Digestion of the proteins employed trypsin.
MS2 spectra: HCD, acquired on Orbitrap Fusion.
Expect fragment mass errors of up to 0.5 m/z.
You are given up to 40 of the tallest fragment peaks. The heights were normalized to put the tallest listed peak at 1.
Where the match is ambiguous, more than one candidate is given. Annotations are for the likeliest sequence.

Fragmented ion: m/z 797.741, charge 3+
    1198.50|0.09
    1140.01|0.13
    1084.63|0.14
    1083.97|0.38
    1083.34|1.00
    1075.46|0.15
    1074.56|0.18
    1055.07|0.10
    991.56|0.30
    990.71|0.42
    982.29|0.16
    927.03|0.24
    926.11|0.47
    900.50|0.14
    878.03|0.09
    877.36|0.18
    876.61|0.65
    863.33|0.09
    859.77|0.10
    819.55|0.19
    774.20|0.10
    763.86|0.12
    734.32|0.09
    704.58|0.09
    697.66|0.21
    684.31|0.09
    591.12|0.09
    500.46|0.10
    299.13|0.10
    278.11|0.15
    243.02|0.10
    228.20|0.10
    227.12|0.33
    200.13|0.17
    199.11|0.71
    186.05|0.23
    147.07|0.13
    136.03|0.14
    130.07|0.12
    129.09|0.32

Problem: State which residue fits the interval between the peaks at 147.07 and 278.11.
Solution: Gap of 131.04 observed, consistent with residue mass 131.04 for methionine (M).

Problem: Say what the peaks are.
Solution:
mz,ion
129.09,y1-H2O
147.07,y1
199.11,a2
227.12,b2
278.11,y2
591.12,y5
704.58,y6
819.55,y14++
876.61,y15++
926.11,y16++
990.71,y17++
1083.34,y19++
1140.01,y20++

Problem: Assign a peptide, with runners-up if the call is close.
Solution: LLGQEVNFNQATRDTIQNAMK - 99%